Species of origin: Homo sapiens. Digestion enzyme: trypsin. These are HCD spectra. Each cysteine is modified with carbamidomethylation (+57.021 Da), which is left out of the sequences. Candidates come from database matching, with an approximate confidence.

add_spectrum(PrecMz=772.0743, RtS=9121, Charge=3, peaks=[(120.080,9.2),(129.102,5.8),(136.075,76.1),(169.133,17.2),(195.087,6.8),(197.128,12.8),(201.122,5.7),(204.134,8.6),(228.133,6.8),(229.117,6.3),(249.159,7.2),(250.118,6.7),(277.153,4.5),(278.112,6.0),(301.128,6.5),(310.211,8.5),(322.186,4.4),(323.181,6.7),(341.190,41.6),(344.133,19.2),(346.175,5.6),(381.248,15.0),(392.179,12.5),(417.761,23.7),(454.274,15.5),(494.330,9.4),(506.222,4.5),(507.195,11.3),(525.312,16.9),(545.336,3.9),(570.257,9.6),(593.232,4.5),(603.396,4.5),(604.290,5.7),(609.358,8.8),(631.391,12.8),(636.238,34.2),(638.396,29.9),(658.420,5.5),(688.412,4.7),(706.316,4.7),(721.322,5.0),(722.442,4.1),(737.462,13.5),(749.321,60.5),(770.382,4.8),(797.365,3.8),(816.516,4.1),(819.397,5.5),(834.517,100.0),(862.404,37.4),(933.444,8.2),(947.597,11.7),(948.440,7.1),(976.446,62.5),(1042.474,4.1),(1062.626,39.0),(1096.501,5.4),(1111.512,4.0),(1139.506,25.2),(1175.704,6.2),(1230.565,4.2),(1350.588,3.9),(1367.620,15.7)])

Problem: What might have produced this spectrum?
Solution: {"[+43.0058]-YHYELLNYIDLPVLAIHGK": "99%"}

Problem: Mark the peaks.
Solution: 204.134 -> y2 +GK, 341.190 -> y3 +H, 454.274 -> y4 +I, 525.312 -> y5 +A, 638.396 -> y6 +L, 737.462 -> y7 +V, 834.517 -> y8 +P, 417.761 -> y8^2, 947.597 -> y9 +L, 1062.626 -> y10 +D, 1175.704 -> y11 +I, 344.133 -> b2 +[+43.0058]-YH, 507.195 -> b3 +Y, 636.238 -> b4 +E, 749.321 -> b5 +L, 862.404 -> b6 +L, 976.446 -> b7 +N, 1139.506 -> b8 +Y, 570.257 -> b8^2, 1367.620 -> b10 +ID, 129.102 -> y1-H2O, 323.181 -> y3-H2O, 1350.588 -> b10-NH3, 721.322 -> a5, 1111.512 -> a8, 169.133 -> int PV-CO, 195.087 -> int HG, 197.128 -> int PV, 201.122 -> int ID-CO, 228.133 -> int LN, 229.117 -> int ID, 249.159 -> int YI-CO, 250.118 -> int NY-CO, 277.153 -> int YI, 278.112 -> int NY, 301.128 -> int HY, 310.211 -> int LPV, 322.186 -> int AIH, 381.248 -> int PVLA, 392.179 -> int YID, 494.330 -> int PVLAI, 506.222 -> int NYID, 631.391 -> int PVLAIH, 136.075 -> immonium Y

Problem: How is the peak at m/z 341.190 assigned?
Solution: The ion y3 gives the peak at m/z 341.190; it corresponds to the last 3 residues (HGK), charge 1+.

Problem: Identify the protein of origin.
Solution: ATP-dependent RNA helicase DDX18 (DDX18, Q9NVP1), residues 440 to 458.

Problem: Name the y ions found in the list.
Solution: y2, y3, y4, y5, y6, y7, y8, y9, y10 and y11.